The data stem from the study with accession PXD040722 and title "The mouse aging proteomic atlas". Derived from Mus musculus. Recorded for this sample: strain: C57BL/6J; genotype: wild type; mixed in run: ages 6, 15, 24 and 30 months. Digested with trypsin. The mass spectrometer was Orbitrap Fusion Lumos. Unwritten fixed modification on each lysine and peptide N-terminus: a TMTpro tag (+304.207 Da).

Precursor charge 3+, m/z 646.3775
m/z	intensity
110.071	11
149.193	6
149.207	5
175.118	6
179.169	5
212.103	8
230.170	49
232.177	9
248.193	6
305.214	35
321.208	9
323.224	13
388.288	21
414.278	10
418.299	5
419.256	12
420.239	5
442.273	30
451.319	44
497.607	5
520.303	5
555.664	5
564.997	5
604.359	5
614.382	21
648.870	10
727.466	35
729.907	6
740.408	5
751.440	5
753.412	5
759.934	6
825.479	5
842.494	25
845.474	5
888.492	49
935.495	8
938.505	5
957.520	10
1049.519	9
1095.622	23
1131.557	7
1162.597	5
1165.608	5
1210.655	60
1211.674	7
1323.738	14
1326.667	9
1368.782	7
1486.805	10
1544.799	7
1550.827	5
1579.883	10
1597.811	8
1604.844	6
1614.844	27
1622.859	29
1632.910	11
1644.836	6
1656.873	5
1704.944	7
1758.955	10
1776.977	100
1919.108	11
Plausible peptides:
  NEKDDLYK	99%
Modifications: only the fixed ones
Matched intensity: 33%
Bonds covered: 6 of 7
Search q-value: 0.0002
Measured neutral mass: 1936.111 Da
Fragment assignments:
451.319  y1
614.382  y2
727.466  y3
842.494  y4
957.520  y5
759.934  y7++
419.256  b1
1095.622  b4
1210.655  b5
1323.738  b6
1486.805  b7
520.303  a2
305.214  intact tag